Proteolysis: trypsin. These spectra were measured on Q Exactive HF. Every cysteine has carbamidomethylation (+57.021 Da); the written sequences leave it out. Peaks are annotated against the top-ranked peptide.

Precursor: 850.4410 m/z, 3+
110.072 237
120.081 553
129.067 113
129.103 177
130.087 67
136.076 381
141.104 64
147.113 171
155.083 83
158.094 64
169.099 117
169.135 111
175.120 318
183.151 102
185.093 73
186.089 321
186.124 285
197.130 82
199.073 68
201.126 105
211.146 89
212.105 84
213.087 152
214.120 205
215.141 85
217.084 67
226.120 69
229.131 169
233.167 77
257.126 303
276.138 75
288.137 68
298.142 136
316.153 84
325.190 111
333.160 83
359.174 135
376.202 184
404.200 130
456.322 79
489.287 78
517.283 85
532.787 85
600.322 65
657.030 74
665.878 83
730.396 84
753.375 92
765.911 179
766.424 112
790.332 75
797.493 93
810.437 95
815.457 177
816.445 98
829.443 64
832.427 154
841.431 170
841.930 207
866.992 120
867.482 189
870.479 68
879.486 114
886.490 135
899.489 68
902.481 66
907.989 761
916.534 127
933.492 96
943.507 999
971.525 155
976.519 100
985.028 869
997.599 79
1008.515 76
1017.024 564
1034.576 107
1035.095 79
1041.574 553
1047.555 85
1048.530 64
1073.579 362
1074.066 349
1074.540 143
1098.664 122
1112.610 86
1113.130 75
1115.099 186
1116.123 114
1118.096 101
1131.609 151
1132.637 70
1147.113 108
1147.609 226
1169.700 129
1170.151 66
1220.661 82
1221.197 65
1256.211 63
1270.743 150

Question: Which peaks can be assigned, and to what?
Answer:
m/z 175.120: y1
m/z 933.492: y8
m/z 665.878: y11(2+)
m/z 730.396: y12(2+)
m/z 765.911: y13(2+)
m/z 815.457: y14(2+)
m/z 879.486: y15(2+)
m/z 907.989: y16(2+)
m/z 943.507: y17(2+)
m/z 1017.024: y18(2+)
m/z 1073.579: y19(2+)
m/z 1147.113: y20(2+)
m/z 129.067: b2
m/z 186.089: b3
m/z 257.126: b4
m/z 404.200: b5
m/z 517.283: b6
m/z 870.479: y15-18(2+)
m/z 899.489: y16-17(2+)
m/z 985.028: y18-64(2+)
m/z 1008.515: y18-17(2+)
m/z 1041.574: y19-64(2+)
m/z 600.322: b7-64
m/z 158.094: a3
m/z 229.131: a4
m/z 376.202: a5
m/z 489.287: a6
m/z 276.138: int GAF
m/z 333.160: int FNA
m/z 120.081: imm. F
m/z 1147.609: y20(2+) M+1

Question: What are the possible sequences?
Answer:
- AGGAFLM[Oxidation]AGQVAEQLRGFNAQLQR (prob. 0.99)

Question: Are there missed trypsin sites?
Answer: 1; cleavage was missed after R16.

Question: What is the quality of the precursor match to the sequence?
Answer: The calculated value is m/z 850.4396, and the resulting error is +1.7 ppm.